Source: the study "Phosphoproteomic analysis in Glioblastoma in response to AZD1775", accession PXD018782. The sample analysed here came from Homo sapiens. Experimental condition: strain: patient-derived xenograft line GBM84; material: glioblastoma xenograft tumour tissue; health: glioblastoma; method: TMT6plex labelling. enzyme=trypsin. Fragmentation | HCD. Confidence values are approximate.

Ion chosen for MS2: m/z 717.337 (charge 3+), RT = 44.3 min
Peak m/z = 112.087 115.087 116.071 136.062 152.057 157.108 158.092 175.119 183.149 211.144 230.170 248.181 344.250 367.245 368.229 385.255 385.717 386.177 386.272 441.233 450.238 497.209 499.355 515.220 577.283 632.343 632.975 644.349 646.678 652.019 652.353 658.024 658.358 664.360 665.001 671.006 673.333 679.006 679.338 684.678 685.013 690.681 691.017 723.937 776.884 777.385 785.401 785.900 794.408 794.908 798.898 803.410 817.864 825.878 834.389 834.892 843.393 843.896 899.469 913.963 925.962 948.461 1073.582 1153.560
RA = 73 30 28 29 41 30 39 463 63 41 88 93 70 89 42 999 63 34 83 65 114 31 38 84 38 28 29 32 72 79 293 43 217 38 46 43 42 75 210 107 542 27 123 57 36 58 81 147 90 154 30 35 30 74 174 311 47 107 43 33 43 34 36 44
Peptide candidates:
- [TMT6plex]-RIS[Phospho]Y[Phospho]VQDENRDPIR (confidence 0.99)
Modified residues: a TMT 6/10/11-plex tag on the N-terminus, phosphorylation on S3 and phosphorylation on Y4; Formula: C82[13C]4H143N26[15N]O33P2; Explained intensity: 47%; Bond coverage: 6 of 13; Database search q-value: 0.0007; Observed mass: 2148.989 Da
Annotated peaks: y3 at 385.255 | y1 at 175.119 | b11-H3PO4++ M+1 at 834.892 | b11-H3PO4++ at 834.389 | y7++ at 450.238 | prec-H3PO4+++ at 684.678 | y3-H2O at 367.245 | intact tag at 230.170 | int DENR at 515.220 | b1 at 386.272 | R-NH3 immonium at 112.087 | y7-H2O++ at 441.233 | y6++ at 385.717 | b7-H3PO4 at 1153.560 | y7 at 899.469 | y3-NH3 at 368.229 | y1-NH3 at 158.092 | b2 at 499.355 | b7-H3PO4++ at 577.283 | int NRD at 386.177 | y1-H2O at 157.108